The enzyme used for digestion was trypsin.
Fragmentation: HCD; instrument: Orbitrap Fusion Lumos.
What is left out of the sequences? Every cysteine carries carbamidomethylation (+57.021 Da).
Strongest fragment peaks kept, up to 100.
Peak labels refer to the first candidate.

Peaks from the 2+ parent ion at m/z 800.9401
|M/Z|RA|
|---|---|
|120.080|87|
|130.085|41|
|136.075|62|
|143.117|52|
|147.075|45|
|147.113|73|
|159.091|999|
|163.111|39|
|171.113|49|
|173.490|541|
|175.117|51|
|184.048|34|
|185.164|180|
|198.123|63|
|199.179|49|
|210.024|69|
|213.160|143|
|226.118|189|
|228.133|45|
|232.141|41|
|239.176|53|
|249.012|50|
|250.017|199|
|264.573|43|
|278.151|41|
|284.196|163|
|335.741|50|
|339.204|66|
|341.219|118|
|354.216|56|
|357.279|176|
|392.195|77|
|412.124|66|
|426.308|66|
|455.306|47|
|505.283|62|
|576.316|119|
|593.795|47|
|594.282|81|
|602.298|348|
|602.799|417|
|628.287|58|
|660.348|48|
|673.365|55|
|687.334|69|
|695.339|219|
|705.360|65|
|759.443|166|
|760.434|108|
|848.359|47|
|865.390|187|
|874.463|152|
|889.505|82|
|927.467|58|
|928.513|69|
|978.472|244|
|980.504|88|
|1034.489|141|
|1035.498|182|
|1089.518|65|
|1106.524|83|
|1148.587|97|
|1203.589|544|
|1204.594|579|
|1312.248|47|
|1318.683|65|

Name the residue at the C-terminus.
Arginine, written R.

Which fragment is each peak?
- a2, 143.12
- b2, 171.11
- y1, 175.12
- y2, 232.14
- b3, 284.20
- int. GILG, 341.22
- y11-H2O++, 593.80
- y11-NH3++, 594.28
- y11++, 602.80
- y7, 759.44
- y8, 874.46
- y9, 1034.49
- y9 isotope, 1035.50
- y11, 1204.59

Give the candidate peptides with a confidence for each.
LGILGLCN(deam)TLAIEGR
Reliability: 99%